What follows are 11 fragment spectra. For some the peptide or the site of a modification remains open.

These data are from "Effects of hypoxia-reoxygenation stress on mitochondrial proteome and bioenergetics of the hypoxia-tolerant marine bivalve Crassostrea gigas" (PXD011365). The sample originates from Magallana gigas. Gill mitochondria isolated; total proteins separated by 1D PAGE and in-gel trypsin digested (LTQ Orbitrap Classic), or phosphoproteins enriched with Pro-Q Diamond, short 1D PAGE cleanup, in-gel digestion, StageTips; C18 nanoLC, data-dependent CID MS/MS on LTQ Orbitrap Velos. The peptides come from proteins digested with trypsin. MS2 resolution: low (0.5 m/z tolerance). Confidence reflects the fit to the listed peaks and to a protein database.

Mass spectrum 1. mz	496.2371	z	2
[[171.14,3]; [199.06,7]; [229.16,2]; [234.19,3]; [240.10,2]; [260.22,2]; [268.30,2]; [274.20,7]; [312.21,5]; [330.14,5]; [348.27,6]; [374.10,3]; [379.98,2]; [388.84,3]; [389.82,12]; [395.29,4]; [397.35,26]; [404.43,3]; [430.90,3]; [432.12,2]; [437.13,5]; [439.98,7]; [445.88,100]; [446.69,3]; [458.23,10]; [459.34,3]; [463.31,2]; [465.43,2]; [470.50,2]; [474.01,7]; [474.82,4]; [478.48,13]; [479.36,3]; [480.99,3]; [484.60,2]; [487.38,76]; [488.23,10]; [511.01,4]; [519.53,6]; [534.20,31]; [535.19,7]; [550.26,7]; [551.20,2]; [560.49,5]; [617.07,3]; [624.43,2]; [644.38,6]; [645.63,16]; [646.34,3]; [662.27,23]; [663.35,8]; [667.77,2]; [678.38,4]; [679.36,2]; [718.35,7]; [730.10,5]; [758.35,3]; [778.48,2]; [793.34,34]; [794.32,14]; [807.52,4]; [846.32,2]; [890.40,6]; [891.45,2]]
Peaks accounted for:
ion	m/z
y2+	234.19
y3+	348.27
y4+	534.20
y5+	662.27
y6+	793.34
y6++	397.35
y7+	890.40
y7++	445.88
b2+	199.06
b4+	458.23
b6+	758.35
b3-H2O+	312.21
a2+	171.14
parent-H2O++	487.38
b4+ 13C	459.34
y4+ 13C	535.19
y5+ 13C	663.35
y6+ 13C	794.32
y7+ 13C	891.45
Best candidate: TPMQWNSK - near certain
Mods: none; Intensity explained: 65%; Backbone bonds with an ion: 6 of 7; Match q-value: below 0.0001; Stretches of unproven order: S7-K8

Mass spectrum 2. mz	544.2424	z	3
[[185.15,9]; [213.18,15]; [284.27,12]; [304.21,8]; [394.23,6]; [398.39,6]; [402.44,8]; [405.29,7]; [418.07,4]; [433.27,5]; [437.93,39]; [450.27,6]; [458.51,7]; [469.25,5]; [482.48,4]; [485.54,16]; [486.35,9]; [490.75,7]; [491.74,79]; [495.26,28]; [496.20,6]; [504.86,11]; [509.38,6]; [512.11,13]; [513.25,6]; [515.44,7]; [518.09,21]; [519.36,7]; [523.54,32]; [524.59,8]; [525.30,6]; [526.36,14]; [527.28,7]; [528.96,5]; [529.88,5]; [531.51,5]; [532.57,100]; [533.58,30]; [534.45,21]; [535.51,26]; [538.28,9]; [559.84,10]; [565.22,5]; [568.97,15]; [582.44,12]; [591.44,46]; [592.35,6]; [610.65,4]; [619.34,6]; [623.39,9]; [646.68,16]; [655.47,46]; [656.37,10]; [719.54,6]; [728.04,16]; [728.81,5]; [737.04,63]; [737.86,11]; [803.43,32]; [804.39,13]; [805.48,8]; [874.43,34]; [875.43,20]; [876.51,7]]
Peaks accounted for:
ion	m/z
y3+	394.23
y4+	495.26
y5+	623.39
y6++	405.29
y7++	469.25
y9++	591.44
y10++	655.47
y11++	737.04
y11+++	491.74
b4+	450.27
b5+	565.22
b8++	504.86
b9++	568.97
b10++	619.34
y9-H2O++	582.44
y11-H2O++	728.04
b3-H2O+	304.21
b9-H2O++	559.84
parent-H2O+++	538.28
y4+ 13C	496.20
Best candidate: GTYQDEKWQTSC[Carbamidomethyl]K - near certain
Mods: carbamidomethylation on C12; Intensity explained: 39%; Backbone bonds with an ion: 9 of 12; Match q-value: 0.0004; Stretches of unproven order: G1-T2, S11-K13

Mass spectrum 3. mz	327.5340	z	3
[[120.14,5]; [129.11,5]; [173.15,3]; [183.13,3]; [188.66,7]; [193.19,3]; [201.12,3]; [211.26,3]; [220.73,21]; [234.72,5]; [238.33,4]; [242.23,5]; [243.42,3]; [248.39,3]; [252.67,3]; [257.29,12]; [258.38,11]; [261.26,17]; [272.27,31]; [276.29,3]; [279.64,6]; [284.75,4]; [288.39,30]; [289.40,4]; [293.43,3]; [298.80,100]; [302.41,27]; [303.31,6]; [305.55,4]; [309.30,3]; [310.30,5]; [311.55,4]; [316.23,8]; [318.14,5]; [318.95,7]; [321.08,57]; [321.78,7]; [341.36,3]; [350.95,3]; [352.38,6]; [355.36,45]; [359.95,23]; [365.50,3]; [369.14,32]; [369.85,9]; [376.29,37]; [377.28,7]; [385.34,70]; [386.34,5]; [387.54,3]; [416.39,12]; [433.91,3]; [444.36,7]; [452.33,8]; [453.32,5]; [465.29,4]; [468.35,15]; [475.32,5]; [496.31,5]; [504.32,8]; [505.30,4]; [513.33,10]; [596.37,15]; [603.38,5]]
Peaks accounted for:
ion	m/z
y2+	272.27
y3+	385.34
y4+	513.33
y4++	257.29
b4+	468.35
b5+	596.37
b5++	298.80
b6++ or b3+	355.36
y3+ 13C	386.34
Best candidate: KEPIQIPR - near certain
Mods: none; Intensity explained: 39%; Backbone bonds with an ion: 3 of 7; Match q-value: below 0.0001; Stretches of unproven order: K1-I4, P7-R8

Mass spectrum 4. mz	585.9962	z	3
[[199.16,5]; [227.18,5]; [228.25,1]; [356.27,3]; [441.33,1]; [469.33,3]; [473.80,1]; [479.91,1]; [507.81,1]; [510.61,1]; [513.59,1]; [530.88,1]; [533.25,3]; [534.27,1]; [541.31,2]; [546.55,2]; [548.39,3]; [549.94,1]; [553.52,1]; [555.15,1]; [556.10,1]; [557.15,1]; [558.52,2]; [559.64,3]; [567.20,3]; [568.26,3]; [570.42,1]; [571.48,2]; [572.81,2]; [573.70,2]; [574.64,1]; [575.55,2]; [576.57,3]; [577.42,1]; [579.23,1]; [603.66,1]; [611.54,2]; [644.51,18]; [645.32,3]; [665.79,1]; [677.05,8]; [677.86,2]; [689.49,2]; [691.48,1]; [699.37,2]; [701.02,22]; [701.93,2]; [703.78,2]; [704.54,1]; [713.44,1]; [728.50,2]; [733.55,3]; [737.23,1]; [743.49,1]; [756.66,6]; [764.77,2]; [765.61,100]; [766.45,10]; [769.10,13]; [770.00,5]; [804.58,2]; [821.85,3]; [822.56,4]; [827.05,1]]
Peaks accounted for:
ion	m/z
y11++	644.51
y12++	701.02
y13++	765.61
b2+	227.18
b3+	356.27
b4+	469.33
b12++	728.50
a2+	199.16
Best candidate: LLEIINNNFDLRPGK - near certain
Mods: none; Intensity explained: 54%; Backbone bonds with an ion: 4 of 14; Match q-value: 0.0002; Stretches of unproven order: I5-R12, P13-K15

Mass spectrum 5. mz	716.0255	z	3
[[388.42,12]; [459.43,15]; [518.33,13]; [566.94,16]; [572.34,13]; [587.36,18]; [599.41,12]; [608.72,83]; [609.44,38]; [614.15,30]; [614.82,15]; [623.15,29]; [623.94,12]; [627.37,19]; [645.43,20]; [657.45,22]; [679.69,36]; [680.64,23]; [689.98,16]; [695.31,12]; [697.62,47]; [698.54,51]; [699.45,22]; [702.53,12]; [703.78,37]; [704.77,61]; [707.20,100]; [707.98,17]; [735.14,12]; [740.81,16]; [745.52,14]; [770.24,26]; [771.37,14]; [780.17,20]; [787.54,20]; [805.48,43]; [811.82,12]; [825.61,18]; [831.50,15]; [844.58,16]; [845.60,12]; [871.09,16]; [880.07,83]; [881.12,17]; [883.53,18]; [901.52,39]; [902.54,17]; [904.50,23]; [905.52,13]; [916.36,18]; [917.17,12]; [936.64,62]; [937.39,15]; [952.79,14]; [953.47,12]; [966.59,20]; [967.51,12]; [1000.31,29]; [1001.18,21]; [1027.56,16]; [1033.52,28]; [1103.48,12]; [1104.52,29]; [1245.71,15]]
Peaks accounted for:
ion	m/z
y3+	388.42
y4+	459.43
y5+	587.36
y7+	787.54
y8+	901.52
y13++	745.52
b6+	657.45
b8+	916.36
b10++	566.94
b11+	1245.71
b15++	844.58
b16++	880.07
b17++	936.64
y8-H2O+	883.53
b13-H2O++	707.20
b16-H2O++	871.09
y8+ 13C	902.54
b8+ 13C	917.17
Best candidate: AALC[Carbamidomethyl]QLC[Carbamidomethyl]VDTLNAEQAIQK - very likely
Mods: carbamidomethylation on C4 and carbamidomethylation on C7; Intensity explained: 32%; Backbone bonds with an ion: 9 of 18; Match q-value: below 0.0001; Stretches of unproven order: A1-L6, C7-V8, D9-T10, A13-E14, Q18-K19

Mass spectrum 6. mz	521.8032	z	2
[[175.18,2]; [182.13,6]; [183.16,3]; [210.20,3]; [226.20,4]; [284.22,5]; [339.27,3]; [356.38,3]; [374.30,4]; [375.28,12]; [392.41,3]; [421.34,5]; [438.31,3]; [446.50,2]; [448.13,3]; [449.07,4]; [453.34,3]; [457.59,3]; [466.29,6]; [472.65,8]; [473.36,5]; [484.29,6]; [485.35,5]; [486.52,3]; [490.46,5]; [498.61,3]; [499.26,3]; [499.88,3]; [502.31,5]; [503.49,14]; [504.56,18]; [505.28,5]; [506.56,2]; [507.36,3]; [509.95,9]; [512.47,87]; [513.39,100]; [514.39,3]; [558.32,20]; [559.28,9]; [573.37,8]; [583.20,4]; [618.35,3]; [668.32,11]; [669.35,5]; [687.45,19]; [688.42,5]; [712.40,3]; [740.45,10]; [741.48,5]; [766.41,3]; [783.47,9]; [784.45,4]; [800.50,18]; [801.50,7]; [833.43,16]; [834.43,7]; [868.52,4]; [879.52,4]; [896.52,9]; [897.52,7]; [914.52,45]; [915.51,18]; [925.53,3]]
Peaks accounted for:
ion	m/z
y3+	374.30
y4+	502.31
y5+	573.37
y6+	687.45
y7+	800.50
y8+	914.52
b7+	783.47
b8+	896.52
y4-H2O+	484.29
b2-NH3+	226.20
b3-NH3+	339.27
b4-NH3+	453.34
b7-NH3+	766.41
b8-NH3+	879.52
a8+	868.52
parent-H2O++	512.47
y6+ 13C	688.42
b7+ 13C	784.45
y7+ 13C	801.50
y8+ 13C	915.51
Best candidate: KNINAQNLK - near certain
Mods: none; Intensity explained: 42%; Backbone bonds with an ion: 8 of 8; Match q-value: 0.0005; Stretches of unproven order: none

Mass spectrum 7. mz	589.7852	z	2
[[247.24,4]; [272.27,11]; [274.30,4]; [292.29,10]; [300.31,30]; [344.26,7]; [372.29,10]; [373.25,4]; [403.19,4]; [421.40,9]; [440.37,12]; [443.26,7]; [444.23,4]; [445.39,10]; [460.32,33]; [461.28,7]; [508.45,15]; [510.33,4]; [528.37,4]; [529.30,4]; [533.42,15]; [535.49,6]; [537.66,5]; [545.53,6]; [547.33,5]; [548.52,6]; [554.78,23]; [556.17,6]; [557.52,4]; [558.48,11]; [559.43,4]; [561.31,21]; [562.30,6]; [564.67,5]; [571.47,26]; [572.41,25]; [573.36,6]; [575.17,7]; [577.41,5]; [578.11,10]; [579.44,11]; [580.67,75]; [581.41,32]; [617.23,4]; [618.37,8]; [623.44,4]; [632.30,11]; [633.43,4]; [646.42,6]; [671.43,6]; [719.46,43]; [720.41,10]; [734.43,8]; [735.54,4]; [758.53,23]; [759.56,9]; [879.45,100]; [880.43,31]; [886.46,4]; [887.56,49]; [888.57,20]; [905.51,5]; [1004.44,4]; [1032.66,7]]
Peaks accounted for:
ion	m/z
y2+	274.30
y3+	403.19
y5+	561.31
y6+	632.30
y7+	719.46
y8+	879.45
y8++	440.37
y9++	533.42
b2+	300.31
b4+	547.33
b5+	618.37
b8+	905.51
b9+	1004.44
b7-H2O+	758.53
b8-H2O+	887.56
a2+	272.27
y4+ or b3+	460.32
parent-H2O++	580.67
y5+ 13C	562.30
y6+ 13C	633.43
y7+ 13C	720.41
b7-H2O+ 13C	759.56
y8+ 13C	880.43
b8-H2O+ 13C	888.57
Best candidate: LWC[Carbamidomethyl]SATGEVR - near certain
Mods: carbamidomethylation on C3; Intensity explained: 61%; Backbone bonds with an ion: 8 of 9; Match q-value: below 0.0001; Stretches of unproven order: T6-G7

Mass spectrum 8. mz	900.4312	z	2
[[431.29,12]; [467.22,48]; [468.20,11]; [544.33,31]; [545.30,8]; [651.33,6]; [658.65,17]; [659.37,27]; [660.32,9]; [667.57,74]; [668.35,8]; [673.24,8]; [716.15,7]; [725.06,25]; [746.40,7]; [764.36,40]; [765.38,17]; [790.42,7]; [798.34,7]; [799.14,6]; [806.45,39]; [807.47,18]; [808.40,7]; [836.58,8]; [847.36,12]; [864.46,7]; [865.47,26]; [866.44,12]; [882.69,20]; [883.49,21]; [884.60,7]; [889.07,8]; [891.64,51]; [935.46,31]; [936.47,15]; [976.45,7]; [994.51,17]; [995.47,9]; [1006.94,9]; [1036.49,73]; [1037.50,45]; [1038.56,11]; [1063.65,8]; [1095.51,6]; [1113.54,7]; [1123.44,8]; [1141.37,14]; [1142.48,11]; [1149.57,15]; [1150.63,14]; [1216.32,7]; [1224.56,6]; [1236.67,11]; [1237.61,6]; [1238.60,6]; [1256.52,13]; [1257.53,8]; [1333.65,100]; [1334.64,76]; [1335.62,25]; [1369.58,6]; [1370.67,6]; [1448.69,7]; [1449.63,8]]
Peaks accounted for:
ion	m/z
y3+	431.29
y4+	544.33
y5+	659.37
y6+	806.45
y7+	935.46
y8+	1036.49
y9+	1149.57
y10+	1236.67
y11+	1333.65
y11++	667.57
y12+	1448.69
y12++	725.06
y13++	798.34
b4+	467.22
b6+	651.33
b7+	764.36
b8+	865.47
b9+	994.51
b11+	1256.52
b12+	1369.58
b7-H2O+	746.40
b8-H2O+	847.36
b9-H2O+	976.45
b10-H2O+	1123.44
a10+	1113.54
parent-H2O++	891.64
b4+ 13C	468.20
y4+ 13C	545.30
y5+ 13C	660.32
b7+ 13C	765.38
y6+ 13C	807.47
b8+ 13C	866.44
y7+ 13C	936.47
b9+ 13C	995.47
y8+ 13C	1037.50
y10+ 13C	1237.61
b11+ 13C	1257.53
y11+ 13C	1334.64
b12+ 13C	1370.67
Best candidate: FGFDPSLTEFDLQQR - near certain
Mods: none; Intensity explained: 79%; Backbone bonds with an ion: 11 of 14; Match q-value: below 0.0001; Stretches of unproven order: F1-G2, Q13-R15

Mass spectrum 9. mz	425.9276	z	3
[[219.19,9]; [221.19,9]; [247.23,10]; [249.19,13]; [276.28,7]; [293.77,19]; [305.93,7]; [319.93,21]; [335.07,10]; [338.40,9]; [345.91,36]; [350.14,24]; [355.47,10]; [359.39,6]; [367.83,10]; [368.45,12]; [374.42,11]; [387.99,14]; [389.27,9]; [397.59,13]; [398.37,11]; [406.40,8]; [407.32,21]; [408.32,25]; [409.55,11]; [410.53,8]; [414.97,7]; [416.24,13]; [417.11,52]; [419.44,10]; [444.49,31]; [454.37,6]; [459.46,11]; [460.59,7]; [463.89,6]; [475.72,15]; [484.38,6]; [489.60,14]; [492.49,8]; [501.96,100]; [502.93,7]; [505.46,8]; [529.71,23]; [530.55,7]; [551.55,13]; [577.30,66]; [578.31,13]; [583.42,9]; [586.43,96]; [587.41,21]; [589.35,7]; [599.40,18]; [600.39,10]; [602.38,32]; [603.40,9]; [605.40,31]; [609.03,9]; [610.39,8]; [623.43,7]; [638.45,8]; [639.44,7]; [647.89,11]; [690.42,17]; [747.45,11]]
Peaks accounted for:
ion	m/z
y3+	359.39
y6+	586.43
y6++	293.77
b5+	577.30
b6+	690.42
b6++	345.91
b7+	747.45
b7++	374.42
b9++	459.46
b5+ 13C	578.31
y6+ 13C	587.41
Best candidate: KVYDALGVAVLK - likely

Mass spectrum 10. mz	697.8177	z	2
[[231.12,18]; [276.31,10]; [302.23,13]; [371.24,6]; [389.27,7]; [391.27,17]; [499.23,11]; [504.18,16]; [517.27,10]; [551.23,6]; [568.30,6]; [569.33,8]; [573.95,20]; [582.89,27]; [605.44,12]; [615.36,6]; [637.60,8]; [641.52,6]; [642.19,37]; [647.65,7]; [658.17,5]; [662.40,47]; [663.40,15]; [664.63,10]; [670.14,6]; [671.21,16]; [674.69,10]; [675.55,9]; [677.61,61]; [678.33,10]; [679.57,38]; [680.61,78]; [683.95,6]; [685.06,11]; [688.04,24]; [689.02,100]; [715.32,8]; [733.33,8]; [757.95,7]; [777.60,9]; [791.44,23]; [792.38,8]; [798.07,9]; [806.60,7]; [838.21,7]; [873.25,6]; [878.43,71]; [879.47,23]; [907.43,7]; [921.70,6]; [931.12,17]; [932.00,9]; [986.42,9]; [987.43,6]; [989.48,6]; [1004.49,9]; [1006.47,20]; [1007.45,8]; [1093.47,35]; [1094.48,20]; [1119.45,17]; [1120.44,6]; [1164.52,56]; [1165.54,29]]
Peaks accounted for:
ion	m/z
y2+	276.31
y3+	391.27
y5+	605.44
y6+	662.40
y7+	791.44
y8+	878.43
y9+	1006.47
y10+	1093.47
y11+	1164.52
y11++	582.89
b2+	231.12
b3+	302.23
b4+	389.27
b5+	517.27
b7+	733.33
b10+	1004.49
b11+	1119.45
y9-NH3+	989.48
y11-H2O++	573.95
b4-H2O+	371.24
b5-H2O+	499.23
b7-H2O+	715.32
b9-H2O+	873.25
b10-H2O+	986.42
y4+ or y9++	504.18
parent-H2O++	689.02
y6+ 13C	663.40
y7+ 13C	792.38
y8+ 13C	879.47
y9+ 13C	1007.45
y10+ 13C	1094.48
b11+ 13C	1120.44
y11+ 13C	1165.54
Best candidate: TEASQSEGTLDEK - near certain
Mods: none; Intensity explained: 60%; Backbone bonds with an ion: 9 of 12; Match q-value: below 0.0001; Organism: Magallana gigas; Stretches of unproven order: T1-E2, T9-L10, E12-K13

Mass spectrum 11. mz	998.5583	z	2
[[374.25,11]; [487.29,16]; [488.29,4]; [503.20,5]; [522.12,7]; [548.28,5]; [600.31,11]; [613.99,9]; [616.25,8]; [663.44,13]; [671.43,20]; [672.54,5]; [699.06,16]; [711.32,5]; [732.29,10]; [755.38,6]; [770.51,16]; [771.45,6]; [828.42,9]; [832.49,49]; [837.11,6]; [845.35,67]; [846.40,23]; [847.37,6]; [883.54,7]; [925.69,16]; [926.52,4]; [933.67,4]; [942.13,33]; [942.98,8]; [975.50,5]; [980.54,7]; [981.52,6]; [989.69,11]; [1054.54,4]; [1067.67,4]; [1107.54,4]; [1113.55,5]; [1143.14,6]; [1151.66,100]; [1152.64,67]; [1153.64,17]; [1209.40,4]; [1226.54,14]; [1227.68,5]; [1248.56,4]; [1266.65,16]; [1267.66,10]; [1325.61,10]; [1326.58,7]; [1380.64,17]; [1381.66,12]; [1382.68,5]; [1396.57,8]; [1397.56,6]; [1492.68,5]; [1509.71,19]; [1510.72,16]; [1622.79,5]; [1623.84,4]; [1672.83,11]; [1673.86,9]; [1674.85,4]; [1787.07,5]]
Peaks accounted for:
ion	m/z
y3+	374.25
y5+	600.31
y6+	671.43
y7+	770.51
y8+	883.54
y10+	1054.54
y11+	1151.66
y12+	1266.65
y13+	1380.64
y14++	755.38
y15+	1672.83
y15++	837.11
y17++	942.13
b5+	616.25
b7+	845.35
b10+	1113.55
b11+	1226.54
b12+	1325.61
b13+	1396.57
b15+	1622.79
y9-NH3+	980.54
b11-NH3+	1209.40
y4+ or b4+	487.29
b14+ or y14+	1509.71
parent-H2O++	989.69
y6+ 13C	672.54
y7+ 13C	771.45
b7+ 13C	846.40
y11+ 13C	1152.64
b11+ 13C	1227.68
y12+ 13C	1267.66
b12+ 13C	1326.58
y13+ 13C	1381.66
b13+ 13C	1397.56
b15+ 13C	1623.84
y15+ 13C	1673.86
Best candidate: IPIYENDPGNIVALLNIK - near certain
Mods: none; Intensity explained: 70%; Backbone bonds with an ion: 12 of 17; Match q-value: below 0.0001; Stretches of unproven order: P2-I3, G9-N10, N16-K18